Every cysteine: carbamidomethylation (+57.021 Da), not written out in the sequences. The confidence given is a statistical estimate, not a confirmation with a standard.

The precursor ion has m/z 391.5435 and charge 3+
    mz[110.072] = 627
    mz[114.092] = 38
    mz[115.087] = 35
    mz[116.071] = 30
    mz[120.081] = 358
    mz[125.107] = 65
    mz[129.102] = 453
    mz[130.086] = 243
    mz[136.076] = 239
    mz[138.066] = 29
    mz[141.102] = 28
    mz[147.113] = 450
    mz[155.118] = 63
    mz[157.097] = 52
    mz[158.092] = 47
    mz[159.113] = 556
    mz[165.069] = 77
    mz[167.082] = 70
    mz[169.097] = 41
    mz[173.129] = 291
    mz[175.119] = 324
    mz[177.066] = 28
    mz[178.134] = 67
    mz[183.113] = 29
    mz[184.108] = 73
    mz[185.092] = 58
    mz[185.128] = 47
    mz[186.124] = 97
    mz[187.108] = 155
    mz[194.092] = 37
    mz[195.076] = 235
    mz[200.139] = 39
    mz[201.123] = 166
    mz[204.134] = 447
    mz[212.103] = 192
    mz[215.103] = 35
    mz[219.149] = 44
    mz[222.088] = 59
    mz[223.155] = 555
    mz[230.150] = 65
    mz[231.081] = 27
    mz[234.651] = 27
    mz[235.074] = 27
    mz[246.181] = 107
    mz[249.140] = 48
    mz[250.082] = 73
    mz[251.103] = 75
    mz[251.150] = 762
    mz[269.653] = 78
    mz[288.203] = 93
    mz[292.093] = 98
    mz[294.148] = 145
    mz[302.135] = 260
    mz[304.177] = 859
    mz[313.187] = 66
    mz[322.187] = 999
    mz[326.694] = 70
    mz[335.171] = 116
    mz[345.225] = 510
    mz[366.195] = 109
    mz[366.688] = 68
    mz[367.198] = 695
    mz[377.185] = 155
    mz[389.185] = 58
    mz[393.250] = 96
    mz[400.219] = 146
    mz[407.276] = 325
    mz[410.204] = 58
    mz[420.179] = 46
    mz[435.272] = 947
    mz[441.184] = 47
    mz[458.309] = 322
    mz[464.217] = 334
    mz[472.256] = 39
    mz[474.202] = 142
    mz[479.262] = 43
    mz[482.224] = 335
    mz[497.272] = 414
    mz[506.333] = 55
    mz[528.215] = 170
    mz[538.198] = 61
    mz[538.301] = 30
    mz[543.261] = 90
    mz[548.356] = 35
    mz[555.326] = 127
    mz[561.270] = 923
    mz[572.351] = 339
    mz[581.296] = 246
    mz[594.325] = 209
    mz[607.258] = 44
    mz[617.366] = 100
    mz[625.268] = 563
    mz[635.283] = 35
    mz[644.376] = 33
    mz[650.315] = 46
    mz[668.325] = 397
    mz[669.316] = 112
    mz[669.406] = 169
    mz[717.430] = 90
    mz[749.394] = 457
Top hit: HIAIIPSM[Oxidation]M[Oxidation]K - 0.99
PTMs: oxidation on M8 and oxidation on M9; Elemental formula: C51H89N13O14S2; Matched intensity: 44%; Cleavages seen: 8 of 9; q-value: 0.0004; Protein match: Protein FAM136A (LOC118280027, A0A2H1W909); Order taken from the database: H1-I2
Explained peaks:
* 147.11 = y1
* 294.15 = y2
* 441.18 = y3
* 528.22 = y4
* 625.27 = y5
* 251.15 = b2
* 322.19 = b3
* 435.27 = b4
* 548.36 = b5
* 129.10 = y1-H2O
* 130.09 = y1-NH3
* 230.15 = y2-CH4SO
* 377.19 = y3-CH4SO
* 464.22 = y4-CH4SO
* 561.27 = y5-CH4SO
* 607.26 = y5-H2O
* 304.18 = b3-H2O
* 223.16 = a2
* 407.28 = a4
* 110.07 = H immonium

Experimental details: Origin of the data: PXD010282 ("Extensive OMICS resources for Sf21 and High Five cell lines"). The study's record names Spodoptera frugiperda and Trichoplusia ni. Sample conditions: strain: Sf21; material: cells; extract: tryptic peptides, high pH reversed-phase prefractionated; method: MaxQuant Andromeda peak list, HCD FTMS. Protein cleavage by trypsin. Fragment peaks have been charge-reduced to 1+ wherever their charge could be determined.